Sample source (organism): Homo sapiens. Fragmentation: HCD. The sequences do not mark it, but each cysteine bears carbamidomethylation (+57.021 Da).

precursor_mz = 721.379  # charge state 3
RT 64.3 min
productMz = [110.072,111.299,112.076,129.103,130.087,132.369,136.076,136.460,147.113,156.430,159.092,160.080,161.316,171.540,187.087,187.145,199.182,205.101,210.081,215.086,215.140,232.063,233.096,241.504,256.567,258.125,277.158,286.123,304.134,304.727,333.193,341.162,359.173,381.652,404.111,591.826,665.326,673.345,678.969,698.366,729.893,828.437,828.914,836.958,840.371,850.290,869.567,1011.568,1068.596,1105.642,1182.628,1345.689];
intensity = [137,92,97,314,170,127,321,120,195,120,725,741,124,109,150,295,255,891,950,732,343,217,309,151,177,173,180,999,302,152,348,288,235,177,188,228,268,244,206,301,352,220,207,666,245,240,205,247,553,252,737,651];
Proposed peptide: MTAWTIIYNGTLVHEVWK, 99%
Mods: none
Elemental formula: C102H152N24O26S
Calculated mass: 2161.1030 Da
Intensity explained: 64%
Bonds covered: 11 of 17
From protein: Protein-glutamine gamma-glutamyltransferase E (TGM3, Q08188)
Location: 519-536
Identified fragments:
immonium H 110.07
y1-H2O 129.10
y1-NH3 130.09
immonium Y 136.08
y1 147.11
immonium W 159.09
int TI-CO 187.15
a2 205.10
b2-H2O 215.09
int TI 215.14
b2 233.10
int AW 258.13
int IY 277.16
b3-H2O 286.12
b3 304.13
y2 333.19
int TAW-H2O 341.16
int TAW 359.17
y11(2+) 673.35
y5 698.37
y12(2+) 729.89
y14(2+) 836.96
y8 1011.57
y9 1068.60
y10 1182.63
y11 1345.69